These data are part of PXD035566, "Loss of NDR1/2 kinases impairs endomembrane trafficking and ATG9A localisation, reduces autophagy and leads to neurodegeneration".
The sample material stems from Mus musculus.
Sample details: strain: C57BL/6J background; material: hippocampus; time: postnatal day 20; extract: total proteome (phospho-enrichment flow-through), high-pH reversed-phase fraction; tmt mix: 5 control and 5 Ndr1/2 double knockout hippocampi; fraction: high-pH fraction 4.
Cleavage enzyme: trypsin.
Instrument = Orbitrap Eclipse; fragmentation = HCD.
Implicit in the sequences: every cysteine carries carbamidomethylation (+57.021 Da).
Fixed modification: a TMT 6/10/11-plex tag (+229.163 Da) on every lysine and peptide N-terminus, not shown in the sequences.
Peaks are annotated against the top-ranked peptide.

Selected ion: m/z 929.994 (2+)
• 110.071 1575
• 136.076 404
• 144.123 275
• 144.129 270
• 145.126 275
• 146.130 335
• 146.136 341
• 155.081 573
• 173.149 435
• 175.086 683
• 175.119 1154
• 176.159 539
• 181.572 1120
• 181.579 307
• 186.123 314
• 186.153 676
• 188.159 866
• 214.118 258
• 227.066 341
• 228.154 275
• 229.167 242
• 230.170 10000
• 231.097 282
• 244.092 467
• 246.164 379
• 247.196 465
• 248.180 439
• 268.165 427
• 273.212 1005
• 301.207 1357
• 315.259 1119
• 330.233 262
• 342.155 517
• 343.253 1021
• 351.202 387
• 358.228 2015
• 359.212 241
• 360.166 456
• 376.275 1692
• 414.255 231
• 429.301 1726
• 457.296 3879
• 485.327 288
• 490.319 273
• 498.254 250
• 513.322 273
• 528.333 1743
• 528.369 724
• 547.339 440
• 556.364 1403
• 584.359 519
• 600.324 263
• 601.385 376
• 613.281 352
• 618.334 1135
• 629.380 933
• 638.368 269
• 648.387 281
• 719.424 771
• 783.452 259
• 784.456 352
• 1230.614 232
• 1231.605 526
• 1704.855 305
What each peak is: 175.119: y1 +R | 618.334: y4 +QLW(+15.99) | 1230.614: y10 | 301.207: b1 +A | 358.228: b2 +G | 457.296: b3 +V | 528.333: b4 +A | 629.380: b5 +T | 783.452: b7 +PG | 360.166: y2-NH3 | 600.324: y4-H2O | 273.212: a1 | 330.233: a2 | 429.301: a3 | 601.385: a5 | 268.165: internal PGL | 498.254: internal PGLTE | 613.281: internal PGLTED | 230.170: cleaved tag
Assignment: AGVATPGLTEDQLW(+15.99)R 75%
Observed mass: 1857.973 Da